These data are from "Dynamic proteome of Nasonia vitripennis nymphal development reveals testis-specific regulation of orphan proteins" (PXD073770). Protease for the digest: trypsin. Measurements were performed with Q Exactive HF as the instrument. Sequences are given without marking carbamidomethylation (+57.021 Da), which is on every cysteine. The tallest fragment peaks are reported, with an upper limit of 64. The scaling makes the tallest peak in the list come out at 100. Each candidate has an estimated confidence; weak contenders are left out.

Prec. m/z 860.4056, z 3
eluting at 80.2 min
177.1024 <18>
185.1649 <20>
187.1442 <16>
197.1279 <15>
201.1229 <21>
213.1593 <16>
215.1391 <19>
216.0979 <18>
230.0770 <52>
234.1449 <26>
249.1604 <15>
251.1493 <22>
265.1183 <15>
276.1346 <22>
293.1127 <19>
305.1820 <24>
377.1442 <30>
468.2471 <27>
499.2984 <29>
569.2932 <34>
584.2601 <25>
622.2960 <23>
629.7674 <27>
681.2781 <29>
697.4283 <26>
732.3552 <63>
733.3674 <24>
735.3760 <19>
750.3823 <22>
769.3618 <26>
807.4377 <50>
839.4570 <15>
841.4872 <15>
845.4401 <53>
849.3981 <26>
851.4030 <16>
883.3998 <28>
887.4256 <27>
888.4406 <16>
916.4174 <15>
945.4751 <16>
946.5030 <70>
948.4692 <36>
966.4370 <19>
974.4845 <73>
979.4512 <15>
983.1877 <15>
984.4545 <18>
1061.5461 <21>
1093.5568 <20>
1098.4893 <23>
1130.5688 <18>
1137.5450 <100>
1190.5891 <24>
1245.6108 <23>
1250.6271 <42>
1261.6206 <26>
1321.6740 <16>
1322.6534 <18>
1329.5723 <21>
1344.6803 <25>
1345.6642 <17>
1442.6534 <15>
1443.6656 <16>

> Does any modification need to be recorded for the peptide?
Negative.

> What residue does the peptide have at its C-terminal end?
That is lysine (K).

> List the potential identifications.
LHQNEFNTNCALYELYTYASK
Chance of being right: 0.90
Other possibilities: -

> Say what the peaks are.
1137.5450 = y(9), 974.4845 = y(8), 732.3552 = y(6), 845.4401 = y(7), 1250.6271 = y(10), 569.2932 = y(5), 883.3998 = b(7), 629.7674 = b(10)^2, 468.2471 = y(4), 769.3618 = b(6), 234.1449 = y(2), 305.1820 = y(3), 622.2960 = b(5), 1098.4893 = b(9), 251.1493 = b(2), 1329.5723 = b(11), 293.1127 = int. YE, 966.4370 = b(8)-H2O, 216.0979 = int. NT, 984.4545 = b(8), 1321.6740 = y(11), 1443.6656 = b(12) isotope, 979.4512 = y(16)^2, 1442.6534 = b(12), 265.1183 = int. YT
Likely co-fragmented peptide: AATTLAEIVTDTDLER (2+, m/z 859.95): 849.3981 = y(7), 948.4692 = y(8), 1061.5461 = y(9), 1190.5891 = y(10), 1261.6206 = y(11)